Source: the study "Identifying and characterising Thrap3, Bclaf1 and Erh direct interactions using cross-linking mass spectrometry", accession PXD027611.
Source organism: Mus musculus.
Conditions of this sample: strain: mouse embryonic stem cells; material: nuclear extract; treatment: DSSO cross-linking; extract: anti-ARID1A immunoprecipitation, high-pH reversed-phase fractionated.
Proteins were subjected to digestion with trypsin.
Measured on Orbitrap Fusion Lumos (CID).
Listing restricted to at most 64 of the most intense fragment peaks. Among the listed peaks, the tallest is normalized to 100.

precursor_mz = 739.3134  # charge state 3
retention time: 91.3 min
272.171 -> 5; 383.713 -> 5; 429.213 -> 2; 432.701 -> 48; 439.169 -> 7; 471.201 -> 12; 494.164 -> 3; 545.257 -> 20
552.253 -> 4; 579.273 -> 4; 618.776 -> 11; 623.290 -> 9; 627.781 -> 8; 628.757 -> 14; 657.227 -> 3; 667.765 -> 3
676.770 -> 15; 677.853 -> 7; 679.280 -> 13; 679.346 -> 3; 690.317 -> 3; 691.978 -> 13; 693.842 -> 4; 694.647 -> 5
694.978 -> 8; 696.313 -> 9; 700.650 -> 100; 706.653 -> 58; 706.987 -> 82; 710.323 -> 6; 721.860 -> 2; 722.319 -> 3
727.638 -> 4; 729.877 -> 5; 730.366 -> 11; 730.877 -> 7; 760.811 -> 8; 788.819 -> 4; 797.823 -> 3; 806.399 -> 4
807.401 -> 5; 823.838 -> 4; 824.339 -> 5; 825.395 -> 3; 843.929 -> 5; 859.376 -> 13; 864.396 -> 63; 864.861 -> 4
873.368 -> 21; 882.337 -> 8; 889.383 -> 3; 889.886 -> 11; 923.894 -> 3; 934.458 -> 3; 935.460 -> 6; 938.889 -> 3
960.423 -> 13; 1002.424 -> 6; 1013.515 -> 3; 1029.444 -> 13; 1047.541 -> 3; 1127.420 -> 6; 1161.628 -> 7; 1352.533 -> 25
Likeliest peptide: NPQMPQYTS[Phospho]PQPGSALS[Phospho]PR, confident, 98%
Theoretical neutral mass: 2214.9170 Da
Explained intensity: 61%
Cleavages seen: 12 of 18
Protein match: AT-rich interactive domain-containing protein 1A (Arid1a, A2BH40)
Position in protein: 757-775
Taxon: Mus musculus
Precursor neutral mass: 2214.918 Da
Residues whose order the peaks leave open: N1-Q3, P5-Q6, P10-Q11, P12-G13, P18-R19
Assigned peaks: 272.171 y2+; 439.169 y3+; 552.253 y4+; 623.290 y5+; 710.323 y6+; 864.396 y8+; 432.701 y8++; 545.257 y10++; 628.757 y11++; 679.280 y12++; 760.811 y13++; 873.368 y15++; 938.889 y16++; 471.201 b4+; 696.313 b6+; 859.376 b7+; 960.423 b8+; 1127.420 b9+; 1352.533 b11+; 383.713 y8-H3PO4++; 864.861 y15-NH3++; 1029.444 b9-H3PO4+; 706.653 precursor-H3PO4+++; 494.164 TS[Phospho]PQ internal; 657.227 PQYTS[Phospho] internal; 706.987 precursor-H3PO4+++ isotope